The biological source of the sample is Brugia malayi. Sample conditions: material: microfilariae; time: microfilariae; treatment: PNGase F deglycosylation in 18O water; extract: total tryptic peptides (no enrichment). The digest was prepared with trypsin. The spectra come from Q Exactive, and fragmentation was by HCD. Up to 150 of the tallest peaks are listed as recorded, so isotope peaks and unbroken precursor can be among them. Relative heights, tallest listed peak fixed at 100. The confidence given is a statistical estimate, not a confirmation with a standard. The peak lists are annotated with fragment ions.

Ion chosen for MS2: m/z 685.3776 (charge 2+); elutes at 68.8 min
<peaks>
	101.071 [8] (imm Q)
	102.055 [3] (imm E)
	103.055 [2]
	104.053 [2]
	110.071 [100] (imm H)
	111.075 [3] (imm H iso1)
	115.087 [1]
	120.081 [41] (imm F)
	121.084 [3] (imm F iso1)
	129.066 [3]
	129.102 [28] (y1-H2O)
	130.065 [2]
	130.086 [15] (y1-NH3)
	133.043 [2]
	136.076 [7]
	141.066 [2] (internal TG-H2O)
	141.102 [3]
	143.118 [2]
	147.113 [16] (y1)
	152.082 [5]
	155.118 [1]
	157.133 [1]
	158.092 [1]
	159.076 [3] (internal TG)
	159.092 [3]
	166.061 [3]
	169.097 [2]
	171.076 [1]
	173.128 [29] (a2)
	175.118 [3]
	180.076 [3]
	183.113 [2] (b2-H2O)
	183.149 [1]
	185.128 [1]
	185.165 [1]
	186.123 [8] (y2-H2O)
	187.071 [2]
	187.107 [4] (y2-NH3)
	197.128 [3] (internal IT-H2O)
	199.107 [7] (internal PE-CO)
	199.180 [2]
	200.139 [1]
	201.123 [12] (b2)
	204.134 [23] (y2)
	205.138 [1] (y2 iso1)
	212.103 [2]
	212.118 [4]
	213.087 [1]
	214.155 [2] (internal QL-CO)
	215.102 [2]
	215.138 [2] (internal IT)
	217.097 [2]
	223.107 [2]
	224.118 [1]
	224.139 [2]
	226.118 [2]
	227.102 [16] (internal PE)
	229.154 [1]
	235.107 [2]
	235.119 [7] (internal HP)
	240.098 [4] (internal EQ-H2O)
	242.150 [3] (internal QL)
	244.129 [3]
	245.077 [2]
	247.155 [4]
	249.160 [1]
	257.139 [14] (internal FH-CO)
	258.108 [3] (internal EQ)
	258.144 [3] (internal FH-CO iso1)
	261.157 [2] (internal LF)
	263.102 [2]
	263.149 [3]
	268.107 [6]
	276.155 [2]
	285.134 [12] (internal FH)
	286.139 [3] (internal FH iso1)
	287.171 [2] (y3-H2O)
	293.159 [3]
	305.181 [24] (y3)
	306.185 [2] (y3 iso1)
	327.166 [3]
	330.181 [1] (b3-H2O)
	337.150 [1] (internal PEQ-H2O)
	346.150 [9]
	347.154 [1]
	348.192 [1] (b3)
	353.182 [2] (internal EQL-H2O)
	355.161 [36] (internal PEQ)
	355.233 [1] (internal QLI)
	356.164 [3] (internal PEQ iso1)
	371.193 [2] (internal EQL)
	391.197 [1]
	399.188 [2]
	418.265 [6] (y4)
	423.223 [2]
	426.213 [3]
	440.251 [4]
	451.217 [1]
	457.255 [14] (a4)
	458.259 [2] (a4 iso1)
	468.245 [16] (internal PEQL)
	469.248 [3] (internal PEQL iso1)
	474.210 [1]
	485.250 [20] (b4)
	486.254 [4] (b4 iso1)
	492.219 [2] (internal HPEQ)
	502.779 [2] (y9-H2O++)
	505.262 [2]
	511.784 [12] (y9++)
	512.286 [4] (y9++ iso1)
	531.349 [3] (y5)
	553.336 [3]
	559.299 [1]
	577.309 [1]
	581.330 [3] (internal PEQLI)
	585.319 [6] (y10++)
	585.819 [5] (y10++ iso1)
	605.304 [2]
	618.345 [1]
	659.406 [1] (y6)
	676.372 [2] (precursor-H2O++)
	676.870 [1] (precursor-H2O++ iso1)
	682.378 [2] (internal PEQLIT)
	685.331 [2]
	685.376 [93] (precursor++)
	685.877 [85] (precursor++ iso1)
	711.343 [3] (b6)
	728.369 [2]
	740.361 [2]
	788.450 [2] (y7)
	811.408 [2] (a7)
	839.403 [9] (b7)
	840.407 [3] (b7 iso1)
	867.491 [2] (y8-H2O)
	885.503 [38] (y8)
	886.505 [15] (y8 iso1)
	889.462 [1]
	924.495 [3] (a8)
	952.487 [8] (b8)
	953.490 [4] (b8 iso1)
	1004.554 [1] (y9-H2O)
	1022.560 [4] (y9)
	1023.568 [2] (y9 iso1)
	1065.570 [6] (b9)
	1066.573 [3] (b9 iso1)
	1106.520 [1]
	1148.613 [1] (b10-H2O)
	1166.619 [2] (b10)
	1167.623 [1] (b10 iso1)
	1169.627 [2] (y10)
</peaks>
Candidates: {"SLFHPEQLITGK": "almost certain, 99%"}
Modified residues: none
Calculated monoisotopic mass: 1368.7402 Da
Precursor mass error: +0.4 ppm
Intensity explained: 85%
Cleavages seen: 10 of 11
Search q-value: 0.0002